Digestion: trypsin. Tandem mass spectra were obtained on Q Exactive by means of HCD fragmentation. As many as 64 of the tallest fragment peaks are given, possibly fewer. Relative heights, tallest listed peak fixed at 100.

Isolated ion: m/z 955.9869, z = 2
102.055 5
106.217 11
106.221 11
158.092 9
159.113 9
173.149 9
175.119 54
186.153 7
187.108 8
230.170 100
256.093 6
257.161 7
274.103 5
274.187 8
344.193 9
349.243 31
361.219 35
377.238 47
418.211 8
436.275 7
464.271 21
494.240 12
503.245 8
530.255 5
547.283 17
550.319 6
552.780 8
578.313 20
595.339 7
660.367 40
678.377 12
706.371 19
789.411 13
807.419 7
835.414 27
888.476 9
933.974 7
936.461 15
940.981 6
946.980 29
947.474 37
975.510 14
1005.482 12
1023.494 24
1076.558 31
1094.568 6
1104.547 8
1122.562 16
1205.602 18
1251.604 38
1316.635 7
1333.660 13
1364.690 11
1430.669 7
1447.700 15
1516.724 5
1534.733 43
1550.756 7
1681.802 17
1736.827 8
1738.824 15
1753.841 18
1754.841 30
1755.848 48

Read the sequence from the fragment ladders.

Neutral precursor mass: 1909.959 Da, from m/z 955.9869 at charge 2+.

Stepping through the y ions from the C-terminus, beginning from water plus a proton (19.018):
y1 175.119: +156.101 = R
y2 274.187: +99.068 = V
y3 361.219: +87.032 = S
y(n) 547.283: +186.064 = a gap (could be W, or A + D, or E + G, in either order)
y(n) 660.367: +113.084 = L/I
y(n) 789.411: +129.044 = E
y(n) 888.476: +99.065 = V
y(n) 975.510: +87.034 = S
y(n) 1076.558: +101.048 = T
y(n) 1205.602: +129.044 = E
y(n) 1333.660: +128.058 = Q
y(n) 1447.700: +114.040 = N
y(n) 1534.733: +87.033 = S
How far from the last y ion to MH+? 376.23 = F with the terminal +229.16

b series from the N-terminal end, starting value H+ (1.007):
b1 377.238: +376.231 = F with the terminal +229.16
b2 464.271: +87.033 = S
b3 578.313: +114.042 = N
b4 706.371: +128.058 = Q
b5 835.414: +129.043 = E
b6 936.461: +101.047 = T
b7 1023.494: +87.033 = S
b8 1122.562: +99.068 = V
b9 1251.604: +129.042 = E
b10 1364.690: +113.086 = L/I
b(n) 1550.756: +186.066 = a gap (could be W, or A + D, or E + G, in either order)
How far from the last b ion to MH+ minus water? 342.20 = a gap (could be R + W, in either order)

Sequence with mass gaps: (tmt)-FSNQETSVEL{186.066}SVR. L stands for leucine or isoleucine, which have the same mass.

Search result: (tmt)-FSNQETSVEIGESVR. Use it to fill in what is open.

186.066 = GE (calculated 186.064)
Whole peptide: calculated 1909.958 Da, measured 1909.959.

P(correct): 0.99
Fragment matches:
230.17 cleaved tag
175.12 y1
377.24 b1
1534.73 y14
660.37 y6
1251.60 b9
947.47 prec-NH3^2+
361.22 y3
349.24 a1
1076.56 y10
946.98 prec-H2O^2+
835.41 b5
1023.49 b7
464.27 b2
578.31 b3
706.37 b4
1205.60 y11
547.28 y5
1122.56 b8
1447.70 y13
936.46 b6
975.51 y9
789.41 y7
1333.66 y12
678.38 a4
1005.48 b7-H2O
1364.69 b10
159.11 internal-SV-CO
344.19 y3-NH3
158.09 y1-NH3
888.48 y8
187.11 internal-SV
274.19 y2
1104.55 b8-H2O
1316.64 y12-NH3
807.42 a5
1550.76 b12
257.16 y2-NH3
436.28 a2
1430.67 y13-NH3
550.32 a3
256.09 internal-GES-H2O
1094.57 a8
274.10 internal-GES
530.26 y5-NH3
102.06 immonium E
1516.72 y14-H2O